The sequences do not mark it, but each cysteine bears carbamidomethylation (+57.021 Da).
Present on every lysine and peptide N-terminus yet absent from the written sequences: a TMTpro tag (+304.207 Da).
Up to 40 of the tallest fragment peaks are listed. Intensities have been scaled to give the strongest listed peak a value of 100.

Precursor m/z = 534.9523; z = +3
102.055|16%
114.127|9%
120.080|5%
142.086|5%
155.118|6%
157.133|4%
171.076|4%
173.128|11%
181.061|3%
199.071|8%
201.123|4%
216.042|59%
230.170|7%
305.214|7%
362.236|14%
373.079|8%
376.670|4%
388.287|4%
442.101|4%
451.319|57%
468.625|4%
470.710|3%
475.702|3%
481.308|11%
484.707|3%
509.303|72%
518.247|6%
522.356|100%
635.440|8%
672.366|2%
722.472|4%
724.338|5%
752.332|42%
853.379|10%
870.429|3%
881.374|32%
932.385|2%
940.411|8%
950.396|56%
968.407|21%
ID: GFY[Phospho]ESLAK
Match probability: 0.99
Next best: none found
PTMs: phosphorylation on Y3 | Error: -0.1 ppm | Explained intensity: 87% | Backbone bonds with an ion: 7 of 7 | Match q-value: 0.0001 | Protein match: Pleckstrin homology domain-containing family A member 1 (PLEKHA1, Q9HB21) | Protein positions: 343-350 | Organism: Homo sapiens
Peaks accounted for: 102.055 -> imm(E) | 120.080 -> imm(F) | 173.128 -> SL-CO internal | 201.123 -> SL internal | 216.042 -> imm(Y(ph)) | 305.214 -> cleaved tag | 362.236 -> b1+ | 373.079 -> Y[Phospho]E internal | 451.319 -> y1+ | 481.308 -> a2+ | 509.303 -> b2+ | 522.356 -> y2+ | 635.440 -> y3+ | 722.472 -> y4+ | 724.338 -> a3+ | 752.332 -> b3+ | 853.379 -> a4+ | 881.374 -> b4+ | 940.411 -> a5+ | 950.396 -> b5-H2O+ | 968.407 -> b5+

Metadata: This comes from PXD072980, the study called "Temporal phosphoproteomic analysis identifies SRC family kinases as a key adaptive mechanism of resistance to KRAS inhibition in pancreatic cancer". Origin (species): Homo sapiens. Recorded for this sample: strain: Panc 04.03; material: pancreatic cancer cells. Enzyme used for proteolysis: trypsin. Acquisition: HCD on Orbitrap Exploris 480.